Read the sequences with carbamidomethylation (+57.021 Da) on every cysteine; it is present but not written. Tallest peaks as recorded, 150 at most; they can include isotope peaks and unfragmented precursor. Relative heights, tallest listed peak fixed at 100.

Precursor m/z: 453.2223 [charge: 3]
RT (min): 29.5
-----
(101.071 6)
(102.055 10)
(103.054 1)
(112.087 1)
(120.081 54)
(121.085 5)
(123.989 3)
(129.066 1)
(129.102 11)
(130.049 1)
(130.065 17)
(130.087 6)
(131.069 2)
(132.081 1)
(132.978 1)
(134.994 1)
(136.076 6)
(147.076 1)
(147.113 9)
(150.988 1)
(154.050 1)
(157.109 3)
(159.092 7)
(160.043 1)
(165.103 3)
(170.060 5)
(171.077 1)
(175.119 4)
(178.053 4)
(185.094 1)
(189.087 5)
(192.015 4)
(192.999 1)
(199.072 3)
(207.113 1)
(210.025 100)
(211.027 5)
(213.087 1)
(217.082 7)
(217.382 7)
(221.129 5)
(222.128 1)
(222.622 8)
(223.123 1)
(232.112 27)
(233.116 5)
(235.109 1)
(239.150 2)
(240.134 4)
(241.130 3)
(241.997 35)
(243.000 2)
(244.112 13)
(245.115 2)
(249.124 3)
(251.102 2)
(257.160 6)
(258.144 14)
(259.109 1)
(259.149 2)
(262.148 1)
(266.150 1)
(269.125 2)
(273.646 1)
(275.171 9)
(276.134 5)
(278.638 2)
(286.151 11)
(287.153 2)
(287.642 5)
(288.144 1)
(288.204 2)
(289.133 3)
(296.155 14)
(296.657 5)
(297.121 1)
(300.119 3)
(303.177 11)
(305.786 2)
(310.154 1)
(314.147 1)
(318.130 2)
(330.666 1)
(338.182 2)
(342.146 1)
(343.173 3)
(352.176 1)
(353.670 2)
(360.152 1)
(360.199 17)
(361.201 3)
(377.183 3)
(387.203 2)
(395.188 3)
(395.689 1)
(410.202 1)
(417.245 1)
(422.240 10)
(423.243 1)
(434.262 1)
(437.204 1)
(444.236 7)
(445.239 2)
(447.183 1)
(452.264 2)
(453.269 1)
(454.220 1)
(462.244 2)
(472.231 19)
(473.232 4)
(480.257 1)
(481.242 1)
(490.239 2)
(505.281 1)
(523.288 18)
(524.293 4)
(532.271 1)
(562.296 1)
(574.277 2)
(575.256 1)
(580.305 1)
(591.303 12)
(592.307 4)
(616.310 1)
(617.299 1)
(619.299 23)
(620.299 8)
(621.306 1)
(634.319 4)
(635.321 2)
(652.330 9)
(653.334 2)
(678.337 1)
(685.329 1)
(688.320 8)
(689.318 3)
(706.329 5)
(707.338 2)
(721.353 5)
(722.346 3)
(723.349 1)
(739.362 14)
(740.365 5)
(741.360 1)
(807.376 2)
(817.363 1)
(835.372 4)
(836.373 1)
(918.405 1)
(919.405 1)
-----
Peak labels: 147.113 = y1; 275.171 = y2; 422.240 = y3; 523.288 = y4; 262.148 = y4 2+; 652.330 = y5; 739.362 = y6; 286.151 = b2; 472.231 = b3; 619.299 = b4; 310.154 = b4 2+; 706.329 = b5; 353.670 = b5 2+; 835.372 = b6; 129.102 = y1-H2O; 130.087 = y1-NH3; 257.160 = y2-H2O; 258.144 = y2-NH3; 505.281 = y4-H2O; 634.319 = y5-H2O; 721.353 = y6-H2O; 269.125 = b2-NH3; 688.320 = b5-H2O; 817.363 = b6-H2O; 918.405 = b7-H2O; 444.236 = a3; 591.303 = a4; 678.337 = a5; 807.376 = a6; 300.119 = int(SET-H2O); 318.130 = int(SET); 377.183 = int(TFQ); 101.071 = immonium Q; 102.055 = immonium E; 112.087 = immonium R-NH3; 120.081 = immonium F; 159.092 = immonium W; 121.085 = immonium F 13C; 259.149 = y2-NH3 13C; 287.153 = b2 13C; 423.243 = y3 13C; 445.239 = a3 13C; 473.232 = b3 13C; 524.293 = y4 13C; 592.307 = a4 13C; 620.299 = b4 13C; 621.306 = b4 13C2; 635.321 = y5-H2O 13C; 653.334 = y5 13C; 689.318 = b5-H2O 13C; 707.338 = b5 13C; 740.365 = y6 13C; 836.373 = b6 13C; 919.405 = b7-H2O 13C
Peptide candidates:
  REWFSETFQK, 99%
Modified residues: none; Molecular formula: C63H88N16O18; Error: -0.9 ppm; Bond coverage: 8 of 9; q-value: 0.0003; Protein match: Apolipoprotein C-I (APOC1, P02654); Position in protein: 65-74; Organism: Homo sapiens; Observed mass: 1356.645 Da; Specificity: one end was not made by the enzyme; Order not shown by the fragments: R1-E2

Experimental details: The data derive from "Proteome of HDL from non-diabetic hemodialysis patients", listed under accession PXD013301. Biological source: Homo sapiens. Sample conditions: material: HDL from plasma; clinical group: hemodialysis, non-diabetic. Peptides were generated by digestion with trypsin. Instrument for these spectra: Q Exactive.